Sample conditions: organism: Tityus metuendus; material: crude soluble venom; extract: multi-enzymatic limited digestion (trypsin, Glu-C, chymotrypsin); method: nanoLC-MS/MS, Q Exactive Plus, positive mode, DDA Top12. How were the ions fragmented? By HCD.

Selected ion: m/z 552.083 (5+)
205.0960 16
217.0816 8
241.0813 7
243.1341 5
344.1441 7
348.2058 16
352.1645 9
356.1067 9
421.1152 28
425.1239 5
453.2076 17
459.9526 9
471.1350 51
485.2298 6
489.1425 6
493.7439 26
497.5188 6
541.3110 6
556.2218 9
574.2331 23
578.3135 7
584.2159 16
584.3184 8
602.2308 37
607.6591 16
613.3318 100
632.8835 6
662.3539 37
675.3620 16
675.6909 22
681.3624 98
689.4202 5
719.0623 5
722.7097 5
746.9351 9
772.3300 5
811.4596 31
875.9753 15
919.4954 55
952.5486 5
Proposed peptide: EEDDLLGFSEEDLKAIKEHRAKNA-[Amidated]
Confidence: 99%
Modifications: amidation on the C-terminus | Calculated monoisotopic mass: 2755.3777 Da | Intensity explained: 77% | Bonds covered: 12 of 23 | Precursor neutral mass: 2755.379 Da | Order taken from the database: E1-D4, K14-I16, K17-E18, H19-A24
Identified fragments:
ion	m/z
y6^2	348.2058
y8 +KE	952.5486
y11^2 +KAI	632.8835
y12^2 +L	689.4202
y12^3	459.9526
y13^2 +D	746.9351
y14^2 +E	811.4596
y14^3	541.3110
y15^2 +E	875.9753
y15^3	584.3184
y16^2 +S	919.4954
y16^3	613.3318
y17^3 +F	662.3539
y18^3 +G	681.3624
y19^3 +L	719.0623
b4	489.1425
b5 +L	602.2308
b7 +LG	772.3300
b2-H2O	241.0813
b3-H2O	356.1067
b4-H2O	471.1350
b5-H2O	584.2159
a5	574.2331
int GF	205.0960
int SE	217.0816
int DDL	344.1441